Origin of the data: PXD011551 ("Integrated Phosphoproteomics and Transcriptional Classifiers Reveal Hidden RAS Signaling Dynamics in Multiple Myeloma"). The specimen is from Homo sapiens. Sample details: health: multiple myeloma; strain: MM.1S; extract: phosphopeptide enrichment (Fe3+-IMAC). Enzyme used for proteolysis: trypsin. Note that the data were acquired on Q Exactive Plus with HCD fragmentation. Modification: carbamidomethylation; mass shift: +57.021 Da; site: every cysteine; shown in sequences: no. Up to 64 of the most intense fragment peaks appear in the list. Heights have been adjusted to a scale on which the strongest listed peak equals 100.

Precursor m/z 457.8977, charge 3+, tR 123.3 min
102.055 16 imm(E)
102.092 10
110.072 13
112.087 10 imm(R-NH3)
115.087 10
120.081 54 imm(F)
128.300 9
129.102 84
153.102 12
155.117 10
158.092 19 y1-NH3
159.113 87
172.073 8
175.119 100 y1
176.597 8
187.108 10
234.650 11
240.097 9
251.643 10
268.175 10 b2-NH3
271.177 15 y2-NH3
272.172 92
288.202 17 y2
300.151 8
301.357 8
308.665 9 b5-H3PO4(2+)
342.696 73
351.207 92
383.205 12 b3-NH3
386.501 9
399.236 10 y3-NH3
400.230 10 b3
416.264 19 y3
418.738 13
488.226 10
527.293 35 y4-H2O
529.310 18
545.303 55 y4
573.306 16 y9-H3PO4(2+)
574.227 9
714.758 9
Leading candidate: KRDFS[+79.9663]LEQLR
ID confidence: high, 99%
Could also be: none
PTMs: phosphorylation on S5; Chemical formula: C56H95N18O20P; Monoisotopic mass: 1370.6708 Da; Intensity explained: 39%; Observed mass: 1370.671 Da